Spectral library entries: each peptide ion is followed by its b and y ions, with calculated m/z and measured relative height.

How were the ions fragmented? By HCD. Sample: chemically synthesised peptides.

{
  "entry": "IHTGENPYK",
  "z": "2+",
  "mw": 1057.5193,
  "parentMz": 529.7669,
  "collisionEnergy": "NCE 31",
  "ms2": [
  {"mz": 147.113, "ab": 12.3, "label": "y1"},
  {"mz": 251.150, "ab": 83.3, "label": "b2"},
  {"mz": 310.176, "ab": 5.2, "label": "y2"},
  {"mz": 326.656, "ab": 1.8, "label": "b6^2"},
  {"mz": 352.198, "ab": 8.1, "label": "b3"},
  {"mz": 375.182, "ab": 1.7, "label": "b7^2"},
  {"mz": 404.695, "ab": 0.3, "label": "y7^2"},
  {"mz": 407.229, "ab": 28.7, "label": "y3"},
  {"mz": 409.219, "ab": 0.4, "label": "b4"},
  {"mz": 473.225, "ab": 81.2, "label": "y8^2"},
  {"mz": 521.272, "ab": 27.9, "label": "y4"},
  {"mz": 538.262, "ab": 2.3, "label": "b5"},
  {"mz": 650.314, "ab": 2.1, "label": "y5"},
  {"mz": 652.305, "ab": 21.2, "label": "b6"},
  {"mz": 707.336, "ab": 22.3, "label": "y6"},
  {"mz": 749.358, "ab": 1.2, "label": "b7"},
  {"mz": 808.384, "ab": 100.0, "label": "y7"},
  {"mz": 912.421, "ab": 2.3, "label": "b8"},
  {"mz": 945.442, "ab": 4.5, "label": "y8"}
]
}

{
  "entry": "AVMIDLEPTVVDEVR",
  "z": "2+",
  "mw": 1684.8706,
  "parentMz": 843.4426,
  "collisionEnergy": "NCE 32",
  "ms2": [
  {"mz": 171.113, "ab": 15.9, "label": "b2"},
  {"mz": 175.119, "ab": 4.0, "label": "y1"},
  {"mz": 274.187, "ab": 5.4, "label": "y2"},
  {"mz": 302.153, "ab": 25.8, "label": "b3"},
  {"mz": 403.230, "ab": 8.2, "label": "y3"},
  {"mz": 415.237, "ab": 3.5, "label": "b4"},
  {"mz": 457.751, "ab": 3.2, "label": "y8^2"},
  {"mz": 518.257, "ab": 3.6, "label": "y4"},
  {"mz": 530.264, "ab": 8.1, "label": "b5"},
  {"mz": 617.325, "ab": 5.5, "label": "y5"},
  {"mz": 643.348, "ab": 1.8, "label": "b6"},
  {"mz": 716.394, "ab": 1.9, "label": "y6"},
  {"mz": 772.391, "ab": 1.5, "label": "b7"},
  {"mz": 817.441, "ab": 2.9, "label": "y7"},
  {"mz": 914.494, "ab": 100.0, "label": "y8"},
  {"mz": 970.491, "ab": 0.4, "label": "b9"},
  {"mz": 1043.537, "ab": 26.5, "label": "y9"},
  {"mz": 1156.621, "ab": 18.6, "label": "y10"},
  {"mz": 1271.648, "ab": 35.4, "label": "y11"},
  {"mz": 1384.732, "ab": 9.6, "label": "y12"},
  {"mz": 1515.772, "ab": 3.0, "label": "y13"}
]
}

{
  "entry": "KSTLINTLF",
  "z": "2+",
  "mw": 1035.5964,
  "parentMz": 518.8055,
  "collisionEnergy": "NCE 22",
  "ms2": [
  {"mz": 166.086, "ab": 100.0, "label": "y1"},
  {"mz": 216.134, "ab": 0.8, "label": "b2"},
  {"mz": 272.179, "ab": 0.2, "label": "b5^2"},
  {"mz": 279.170, "ab": 12.1, "label": "y2"},
  {"mz": 317.182, "ab": 0.8, "label": "b3"},
  {"mz": 379.724, "ab": 50.2, "label": "b7^2"},
  {"mz": 380.218, "ab": 17.2, "label": "y3"},
  {"mz": 430.266, "ab": 4.5, "label": "b4"},
  {"mz": 436.266, "ab": 11.7, "label": "b8^2"},
  {"mz": 494.261, "ab": 5.0, "label": "y4"},
  {"mz": 543.350, "ab": 12.3, "label": "b5"},
  {"mz": 607.345, "ab": 1.2, "label": "y5"},
  {"mz": 657.393, "ab": 5.5, "label": "b6"},
  {"mz": 720.429, "ab": 0.1, "label": "y6"},
  {"mz": 758.441, "ab": 44.8, "label": "b7"},
  {"mz": 821.477, "ab": 0.1, "label": "y7"},
  {"mz": 871.525, "ab": 47.9, "label": "b8"},
  {"mz": 908.509, "ab": 0.1, "label": "y8"}
]
}